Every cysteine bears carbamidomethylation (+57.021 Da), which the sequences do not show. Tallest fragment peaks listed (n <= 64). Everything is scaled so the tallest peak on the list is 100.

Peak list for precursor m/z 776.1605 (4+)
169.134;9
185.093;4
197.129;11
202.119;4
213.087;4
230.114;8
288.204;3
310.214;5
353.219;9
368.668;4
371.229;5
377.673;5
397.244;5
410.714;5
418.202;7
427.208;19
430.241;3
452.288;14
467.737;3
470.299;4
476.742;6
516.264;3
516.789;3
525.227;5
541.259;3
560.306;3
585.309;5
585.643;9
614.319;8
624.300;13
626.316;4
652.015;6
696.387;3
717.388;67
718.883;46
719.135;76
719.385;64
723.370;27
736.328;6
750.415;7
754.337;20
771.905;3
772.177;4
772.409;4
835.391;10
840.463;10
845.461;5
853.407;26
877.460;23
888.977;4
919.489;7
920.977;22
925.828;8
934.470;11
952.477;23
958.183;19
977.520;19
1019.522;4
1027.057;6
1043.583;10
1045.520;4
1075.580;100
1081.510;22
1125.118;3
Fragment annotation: y4 (430.241), y8 (840.463), y15++ (877.460), y15+++ (585.309), y16++ (920.977), y16+++ (614.319), y17++ (977.520), y17+++ (652.015), y18++ (1027.057), y19++ (1075.580), y19+++ (717.388), y20++ (1125.118), y20+++ (750.415), y26+++ (925.828), y27+++ (958.183), y27++++ (718.883), b2 (230.114), b8 (754.337), b9 (853.407), b10 (952.477), y15-CH4SO++ (845.461), y16-CH4SO++ (888.977), y19-CH4SO++ (1043.583), b2-NH3 (213.087), b8-H2O (736.328), b9-H2O (835.391), b10-H2O (934.470), a2 (202.119), p-NH3++++ (771.905), internal VP-CO (169.134), internal SP (185.093), internal VP (197.129), internal PVI (310.214), internal PVIS (397.244), y15+++ isotope (585.643), y27++++ isotope (719.135), y27++++ 2nd isotope (719.385)
Suggested sequence: QTPPGGSEVVPVISPM[Oxidation]YQLHKPLAEGTPR (good)
Molecular formula: C138H221N37O42S
Theoretical neutral mass: 3100.6016 Da
Cleavages seen: 11 of 28
Organism: Homo sapiens
Precursor neutral mass: 3100.613 Da
Residues the ladder does not order: Q1-T2, P4-E8, P15-K21, P22-E25, G26-R29

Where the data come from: Sample species: Homo sapiens. Acquired with HCD fragmentation.